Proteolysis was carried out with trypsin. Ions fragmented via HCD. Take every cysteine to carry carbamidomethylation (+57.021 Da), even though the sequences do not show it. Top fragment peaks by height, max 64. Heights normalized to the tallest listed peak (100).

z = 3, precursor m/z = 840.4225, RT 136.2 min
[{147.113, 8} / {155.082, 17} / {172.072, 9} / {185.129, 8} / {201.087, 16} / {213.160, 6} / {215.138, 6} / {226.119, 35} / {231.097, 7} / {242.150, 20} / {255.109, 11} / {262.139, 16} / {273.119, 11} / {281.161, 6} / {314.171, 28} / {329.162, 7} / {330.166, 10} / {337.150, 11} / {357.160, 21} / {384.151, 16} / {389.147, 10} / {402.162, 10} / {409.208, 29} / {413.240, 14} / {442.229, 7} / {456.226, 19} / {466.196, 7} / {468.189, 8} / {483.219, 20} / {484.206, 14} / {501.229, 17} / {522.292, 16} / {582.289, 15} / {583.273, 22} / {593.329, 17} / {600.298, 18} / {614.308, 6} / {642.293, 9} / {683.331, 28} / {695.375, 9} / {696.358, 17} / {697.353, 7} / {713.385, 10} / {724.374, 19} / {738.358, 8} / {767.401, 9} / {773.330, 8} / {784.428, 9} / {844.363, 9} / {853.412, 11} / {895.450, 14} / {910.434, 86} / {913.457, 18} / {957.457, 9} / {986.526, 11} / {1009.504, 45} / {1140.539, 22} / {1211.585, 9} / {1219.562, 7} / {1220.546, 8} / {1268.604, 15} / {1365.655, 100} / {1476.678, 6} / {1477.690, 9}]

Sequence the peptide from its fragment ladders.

Precursor at m/z 840.4225 and 3+, hence neutral mass 2518.246 Da.

y ions read from the C-terminal end; the starting point is water plus a proton (19.018):
y1 147.113: +128.095 = K
y2 262.139: +115.026 = D
y3 409.208: +147.069 = F
y4 522.292: +113.084 = L/I
y5 593.329: +71.037 = A
y6 724.374: +131.045 = M
y7 853.412: +129.038 = E
y8 910.434: +57.022 = G
y9 1009.504: +99.070 = V
y10 1140.539: +131.035 = M
y11 1211.585: +71.046 = A
y12 1268.604: +57.019 = G
y13 1365.655: +97.051 = P
Final y -> MH+: 1153.60 = a gap of unknown composition

The b ladder begins at 1.007 (a proton) and is read from the N-terminus:
b2 172.072: +171.065 = a gap that could be G + N
b3 273.119: +101.047 = T
b4 402.162: +129.043 = E
b5 501.229: +99.067 = V
b6 600.298: +99.069 = V
b7 713.385: +113.087 = L/I
b9 913.457: +200.072 = a gap that could be A + E

Across the two ladders, b 913.457 to the complement of y 1365.655: 241.15 = a gap that could be L/I + Q

Sequence with mass gaps: <171.065>TEVVL<200.072><241.15>PGAMVGEMALFDK. L = Leu or Ile.

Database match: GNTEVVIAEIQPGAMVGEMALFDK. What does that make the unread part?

- GN: calculated 171.064, observed 171.065
- AE: calculated 200.080, observed 200.072
- IQ: calculated 241.143, observed 241.15
The whole peptide comes to 2518.245 Da, against 2518.246 measured.

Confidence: 99%
Peak annotations: {"y1": 147.113, "y2": 262.139, "y3": 409.208, "y4": 522.292, "y5": 593.329, "y6": 724.374, "y7": 853.412, "y8": 910.434, "y9": 1009.504, "y10": 1140.539, "y11": 1211.585, "y12": 1268.604, "y13": 1365.655, "y13^2+": 683.331, "b2": 172.072, "b3": 273.119, "b4": 402.162, "b5": 501.229, "b6": 600.298, "b7": 713.385, "b9": 913.457, "y14-NH3": 1476.678, "y14-H2O^2+": 738.358, "b3-H2O": 255.109, "b4-H2O": 384.151, "b5-H2O": 483.219, "b5-NH3": 484.206, "b6-H2O": 582.289, "b6-NH3": 583.273, "b7-H2O": 695.375, "b7-NH3": 696.358, "b9-H2O": 895.450, "internal PG": 155.082, "internal IA": 185.129, "internal AE": 201.087, "internal VI": 213.160, "internal QP": 226.119, "internal TE": 231.097, "internal IQ": 242.150, "internal IAE": 314.171, "internal TEV": 330.166, "internal PGAM": 357.160, "internal GEMA": 389.147, "internal VIAE": 413.240, "internal AEIQ": 442.229, "internal PGAMV": 456.226, "y14-NH3 M+1": 1477.690}